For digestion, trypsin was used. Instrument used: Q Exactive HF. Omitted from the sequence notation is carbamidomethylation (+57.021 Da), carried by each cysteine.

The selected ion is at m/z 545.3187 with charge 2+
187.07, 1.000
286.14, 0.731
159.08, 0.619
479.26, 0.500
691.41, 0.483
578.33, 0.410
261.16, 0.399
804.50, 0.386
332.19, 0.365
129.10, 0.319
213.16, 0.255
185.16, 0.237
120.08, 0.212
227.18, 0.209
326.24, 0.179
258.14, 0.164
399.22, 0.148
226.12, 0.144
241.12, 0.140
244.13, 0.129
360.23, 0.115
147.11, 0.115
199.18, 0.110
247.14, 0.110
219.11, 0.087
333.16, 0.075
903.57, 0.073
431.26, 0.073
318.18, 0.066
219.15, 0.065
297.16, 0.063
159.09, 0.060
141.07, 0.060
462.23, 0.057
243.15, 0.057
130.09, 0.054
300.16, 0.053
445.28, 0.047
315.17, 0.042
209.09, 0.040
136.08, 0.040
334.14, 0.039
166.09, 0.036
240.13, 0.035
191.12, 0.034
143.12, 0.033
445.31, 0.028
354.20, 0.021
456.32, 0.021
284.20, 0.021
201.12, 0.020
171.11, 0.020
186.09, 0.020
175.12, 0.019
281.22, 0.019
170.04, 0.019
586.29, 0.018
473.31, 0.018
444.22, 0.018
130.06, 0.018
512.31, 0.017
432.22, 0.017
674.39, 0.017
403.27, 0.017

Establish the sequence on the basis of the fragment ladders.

The 2+ precursor ion, m/z 545.3187, has neutral mass 1088.623 Da.

The y series is read from the C-terminus and starts from water plus a proton (19.018):
y1 147.11: +128.09 = K
y2 261.16: +114.05 = N
y3 332.19: +71.03 = A
y4 479.26: +147.07 = F
y5 578.33: +99.07 = V
y6 691.41: +113.08 = L/I
y7 804.50: +113.09 = L/I
y8 903.57: +99.07 = V
Delta (MH+ - last y): 186.06 = a gap that may be W, or A + D, or E + G (this step gives no order)

b series | from N-terminus | start H+ (1.007):
b(n) 187.07: +186.06 = a gap that may be W, or A + D, or E + G (this step gives no order)
b(n) 286.14: +99.07 = V
b(n) 399.22: +113.08 = L/I
b(n) 512.31: +113.09 = L/I

That gives [186.06]VLLVFANK; these steps do not settle the rest. Each L may be isoleucine.

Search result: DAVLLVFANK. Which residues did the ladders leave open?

DA accounts for the 186.06 gap (calc. 186.064).
Its calculated mass is 1088.623 Da, and the precursor gives 1088.623.

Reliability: confident, 99%
Peak annotations: 147.11 is y1; 261.16 is y2; 332.19 is y3; 479.26 is y4; 578.33 is y5; 691.41 is y6; 804.50 is y7; 903.57 is y8; 187.07 is b2; 286.14 is b3; 399.22 is b4; 512.31 is b5; 129.10 is y1-H2O; 130.09 is y1-NH3; 243.15 is y2-H2O; 244.13 is y2-NH3; 315.17 is y3-NH3; 462.23 is y4-NH3; 674.39 is y6-NH3; 159.08 is a2; 258.14 is a3; 143.12 is internal-AV-CO; 171.11 is internal-AV; 185.16 is internal-VL-CO; 186.09 is internal-AN; 191.12 is internal-FA-CO; 199.18 is internal-LL-CO; 213.16 is internal-VL; 219.11 is internal-FA; 219.15 is internal-VF-CO; 227.18 is internal-LL; 247.14 is internal-VF; 284.20 is internal-AVL; 318.18 is internal-VFA; 326.24 is internal-VLL; 333.16 is internal-FAN; 360.23 is internal-LVF; 431.26 is internal-LVFA; 432.22 is internal-VFAN; 473.31 is internal-LLVF; 120.08 is immonium F